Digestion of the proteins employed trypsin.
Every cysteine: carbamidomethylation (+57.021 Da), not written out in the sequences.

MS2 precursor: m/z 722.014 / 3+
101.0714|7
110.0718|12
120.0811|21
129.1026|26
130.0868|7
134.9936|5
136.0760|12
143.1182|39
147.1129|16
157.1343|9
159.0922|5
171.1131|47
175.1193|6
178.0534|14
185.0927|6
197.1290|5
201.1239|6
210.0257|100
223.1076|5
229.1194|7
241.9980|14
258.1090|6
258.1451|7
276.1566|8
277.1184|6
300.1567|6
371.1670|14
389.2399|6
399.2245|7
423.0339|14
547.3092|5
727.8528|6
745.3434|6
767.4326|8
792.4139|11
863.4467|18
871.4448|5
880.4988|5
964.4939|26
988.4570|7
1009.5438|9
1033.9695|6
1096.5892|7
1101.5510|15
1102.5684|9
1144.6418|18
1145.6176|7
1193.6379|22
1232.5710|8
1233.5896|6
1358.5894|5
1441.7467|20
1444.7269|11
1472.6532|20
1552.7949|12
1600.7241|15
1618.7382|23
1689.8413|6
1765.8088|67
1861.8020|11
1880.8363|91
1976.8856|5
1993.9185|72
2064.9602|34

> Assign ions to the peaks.
- 101.07: immonium Q
- 110.07: immonium H
- 120.08: immonium F
- 129.10: y1-H2O
- 130.09: y1-NH3
- 143.12: a2
- 147.11: y1
- 171.11: b2
- 201.12: int. LD-CO
- 229.12: int. LD
- 258.11: int. EQ
- 258.15: y2-H2O
- 276.16: y2
- 277.12: int. FE
- 300.16: int. ALD
- 389.24: y3
- 399.22: b4
- 547.31: y5
- 792.41: y8
- 863.45: y9
- 964.49: y10
- 988.46: y18-H2O^2
- 1101.55: y11
- 1618.74: y15
- 1765.81: y16
- 1880.84: y17
- 1976.89: y18-NH3
- 1993.92: y18
- 2064.96: y19

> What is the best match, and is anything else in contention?
VALDFEQEMHTAASSSALEK 99%

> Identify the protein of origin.
Actin-1, putative (ACA1_036280, L8HCZ7), residues 219 to 238 (not unique: other genes encoding it, 1).

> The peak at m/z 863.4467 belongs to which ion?
m/z 863.4467 is identified as y9, representing the last 9 residues (AASSSALEK), charge 1+.